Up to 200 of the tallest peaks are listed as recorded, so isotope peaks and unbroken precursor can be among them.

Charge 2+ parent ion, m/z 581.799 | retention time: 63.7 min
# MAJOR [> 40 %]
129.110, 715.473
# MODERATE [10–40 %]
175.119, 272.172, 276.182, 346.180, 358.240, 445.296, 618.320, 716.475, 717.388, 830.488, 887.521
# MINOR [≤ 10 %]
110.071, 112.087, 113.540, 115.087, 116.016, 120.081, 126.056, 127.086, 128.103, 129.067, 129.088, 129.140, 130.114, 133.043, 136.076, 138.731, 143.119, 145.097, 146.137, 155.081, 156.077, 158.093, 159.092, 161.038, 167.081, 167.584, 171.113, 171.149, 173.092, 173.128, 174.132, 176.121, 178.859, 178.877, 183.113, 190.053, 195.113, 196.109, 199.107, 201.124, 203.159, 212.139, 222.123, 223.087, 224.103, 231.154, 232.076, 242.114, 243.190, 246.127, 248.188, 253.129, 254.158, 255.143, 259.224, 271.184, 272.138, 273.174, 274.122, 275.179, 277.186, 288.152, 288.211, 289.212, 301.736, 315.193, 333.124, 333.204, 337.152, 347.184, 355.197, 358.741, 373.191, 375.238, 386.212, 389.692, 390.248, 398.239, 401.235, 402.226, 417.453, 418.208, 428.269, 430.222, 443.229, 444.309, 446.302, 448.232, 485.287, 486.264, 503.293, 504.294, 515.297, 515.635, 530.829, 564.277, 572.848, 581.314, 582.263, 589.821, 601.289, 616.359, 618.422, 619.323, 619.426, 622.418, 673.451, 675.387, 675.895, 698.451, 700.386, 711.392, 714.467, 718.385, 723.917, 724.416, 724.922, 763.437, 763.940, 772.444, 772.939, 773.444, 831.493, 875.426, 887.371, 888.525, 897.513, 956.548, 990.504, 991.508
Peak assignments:
112.087: immonium R-NH3
133.043: immonium C(cam)
145.097: a2
155.081: b2-H2O
158.093: y1-NH3
173.092: b2
175.119: y1
176.121: y1 iso1
333.124: b3
375.238: y3
485.287: y4-H2O
486.264: y4-NH3
503.293: y4
504.294: y4 iso1
601.289: y5-NH3
618.320: y5
619.323: y5 iso1
717.388: y6
718.385: y6 iso1
990.504: y8
991.508: y8 iso1
Possible peptides: {"TAC(+57.02)LVDQSLR": "90%"}
Elemental formula: C47H83N15O17S
Share of listed intensity explained: 14%
Bonds covered: 7 of 9
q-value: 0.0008
Organism: Homo sapiens
Termini: one end was not made by the enzyme
Stretches of unproven order: T1-A2, S8-L9

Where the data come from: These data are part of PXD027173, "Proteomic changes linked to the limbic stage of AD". Taxon: Homo sapiens. The sample: material: brain tissue, entorhinal cortex; clinical group: Alzheimer's disease (Braak stage III-IV); extract: NAS-d3 chemical acetylation, unenriched peptides (global proteome and acetylome). The proteins underwent trypsin digestion. The peptide ions were fragmented by HCD; the mass spectrometer was Q Exactive HF.